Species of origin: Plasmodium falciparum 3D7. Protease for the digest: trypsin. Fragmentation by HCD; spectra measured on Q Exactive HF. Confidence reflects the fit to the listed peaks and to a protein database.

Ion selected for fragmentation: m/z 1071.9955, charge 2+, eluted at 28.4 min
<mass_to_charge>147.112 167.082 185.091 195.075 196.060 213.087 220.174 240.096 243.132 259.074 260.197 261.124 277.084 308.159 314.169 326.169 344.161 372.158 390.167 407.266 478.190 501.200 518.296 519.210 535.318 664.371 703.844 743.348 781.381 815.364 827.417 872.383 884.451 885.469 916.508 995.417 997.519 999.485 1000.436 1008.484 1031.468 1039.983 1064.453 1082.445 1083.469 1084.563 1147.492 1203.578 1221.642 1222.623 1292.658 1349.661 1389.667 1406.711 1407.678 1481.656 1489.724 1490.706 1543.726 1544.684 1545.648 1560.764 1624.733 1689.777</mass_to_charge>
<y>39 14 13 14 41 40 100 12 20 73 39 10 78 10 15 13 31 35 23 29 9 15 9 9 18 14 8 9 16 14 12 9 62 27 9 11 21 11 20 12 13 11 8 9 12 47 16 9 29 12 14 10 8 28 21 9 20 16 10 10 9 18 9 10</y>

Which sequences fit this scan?
  EM[Oxidation]IEAM[Oxidation]GGAHSIGYEQFLK - secure, 99%

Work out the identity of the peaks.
{"y1": 147.112, "y2": 260.197, "y3": 407.266, "y4": 535.318, "y5": 664.371, "y6": 827.417, "y7": 884.451, "y8": 997.519, "y9": 1084.563, "y10": 1221.642, "y11": 1292.658, "y12": 1349.661, "y13": 1406.711, "y13^2": 703.844, "b2": 277.084, "b3": 390.167, "b4": 519.210, "y4-17": 518.296, "y13-17": 1389.667, "b2-64": 213.087, "b2-18": 259.074, "b3-64": 326.169, "b3-18": 372.158, "b4-18": 501.200, "b10-64": 995.417, "int. IE": 243.132, "int. M[Oxidation]I": 261.124, "int. IEA": 314.169, "int. GYEQ": 478.190}

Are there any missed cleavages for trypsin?
There are none.

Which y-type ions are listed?
y1, y2, y3, y4, y5, y6, y7, y8, y9, y10, y11, y12 and y13.

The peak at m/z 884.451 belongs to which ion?
Identity of m/z 884.451: y7 - the last 7 residues (GYEQFLK), charge 1+.